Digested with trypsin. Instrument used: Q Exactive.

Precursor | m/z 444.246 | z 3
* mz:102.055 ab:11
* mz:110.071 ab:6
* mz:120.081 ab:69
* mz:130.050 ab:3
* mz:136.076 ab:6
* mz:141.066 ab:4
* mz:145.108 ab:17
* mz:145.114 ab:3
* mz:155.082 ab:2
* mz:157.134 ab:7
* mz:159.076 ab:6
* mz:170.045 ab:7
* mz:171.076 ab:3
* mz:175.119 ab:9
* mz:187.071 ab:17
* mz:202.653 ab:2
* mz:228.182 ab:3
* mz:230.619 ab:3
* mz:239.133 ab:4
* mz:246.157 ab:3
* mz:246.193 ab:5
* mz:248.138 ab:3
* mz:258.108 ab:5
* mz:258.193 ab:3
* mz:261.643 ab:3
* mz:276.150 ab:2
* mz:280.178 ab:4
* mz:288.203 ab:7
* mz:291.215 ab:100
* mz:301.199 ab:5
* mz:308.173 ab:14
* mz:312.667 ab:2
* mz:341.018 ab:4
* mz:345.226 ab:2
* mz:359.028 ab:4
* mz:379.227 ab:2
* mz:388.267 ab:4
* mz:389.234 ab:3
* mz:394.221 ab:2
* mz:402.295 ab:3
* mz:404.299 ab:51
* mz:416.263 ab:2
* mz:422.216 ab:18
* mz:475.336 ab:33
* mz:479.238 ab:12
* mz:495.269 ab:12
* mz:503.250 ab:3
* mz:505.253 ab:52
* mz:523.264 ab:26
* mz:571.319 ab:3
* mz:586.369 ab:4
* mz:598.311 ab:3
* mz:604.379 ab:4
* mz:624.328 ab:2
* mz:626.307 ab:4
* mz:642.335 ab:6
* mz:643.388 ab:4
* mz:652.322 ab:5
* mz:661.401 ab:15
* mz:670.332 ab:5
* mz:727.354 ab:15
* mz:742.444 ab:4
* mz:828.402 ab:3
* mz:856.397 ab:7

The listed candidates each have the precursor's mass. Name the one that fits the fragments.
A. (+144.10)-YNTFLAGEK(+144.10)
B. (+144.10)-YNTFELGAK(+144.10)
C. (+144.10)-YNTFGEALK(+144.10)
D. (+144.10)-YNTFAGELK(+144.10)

It is C, (+144.10)-YNTFGEALK(+144.10). For the b and y ions, the match counts are 6 for A, 6 for B, 12 for C and 8 for D.

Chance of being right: 99%
Interpreted peaks:
291.22	y_1
404.30	y_2
202.65	y_2^2+
475.34	y_3
604.38	y_4
661.40	y_5
308.17	b_1
422.22	b_2
523.26	b_3
670.33	b_4
727.35	b_5
856.40	b_6
586.37	y_4-18
643.39	y_5-18
505.25	b_3-18
652.32	b_4-18
280.18	a_1
394.22	a_2
495.27	a_3
642.34	a_4
828.40	a_6
159.08	int(GE-28)
187.07	int(GE)
258.11	int(GEA)
102.06	E immonium
120.08	F immonium
136.08	Y immonium
145.11	cleaved tag